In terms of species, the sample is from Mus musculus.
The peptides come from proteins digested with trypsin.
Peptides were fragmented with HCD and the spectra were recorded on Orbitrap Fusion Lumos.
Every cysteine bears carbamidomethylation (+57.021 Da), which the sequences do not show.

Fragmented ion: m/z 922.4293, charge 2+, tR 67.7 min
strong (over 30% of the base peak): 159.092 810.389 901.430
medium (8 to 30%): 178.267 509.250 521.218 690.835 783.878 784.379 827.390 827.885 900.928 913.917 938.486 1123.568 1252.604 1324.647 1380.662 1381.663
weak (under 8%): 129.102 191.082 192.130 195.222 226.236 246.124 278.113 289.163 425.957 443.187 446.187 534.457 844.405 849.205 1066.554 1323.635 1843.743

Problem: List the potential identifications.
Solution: [+43.0058]-FSWGAEGQKPGFGYGGR (fairly high)

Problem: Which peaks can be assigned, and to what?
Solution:
159.092	W immonium
191.082	b(1)
278.113	b(2)
289.163	y(3)
446.187	b(3)-H2O
509.250	y(5)
521.218	b(4)
690.835	y(14)²⁺
783.878	y(15)²⁺
784.379	y(15)²⁺ 13C
810.389	y(8)
827.390	y(16)²⁺
827.885	y(16)²⁺ 13C
913.917	prec-NH3²⁺
938.486	y(9)
1066.554	y(10)
1123.568	y(11)
1252.604	y(12)
1323.635	y(13)
1324.647	y(13) 13C
1380.662	y(14)
1381.663	y(14) 13C

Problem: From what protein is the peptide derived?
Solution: Isoform 4 of Myelin basic protein (Mbp, P04370-4), residues 138 to 154; number of other genes with the same peptide: 1.

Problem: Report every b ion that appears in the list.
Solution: b1, b2 and b4.

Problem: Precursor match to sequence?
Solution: Error in ppm: +0.1 (calculated m/z 922.4292).

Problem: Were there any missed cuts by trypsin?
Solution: None present.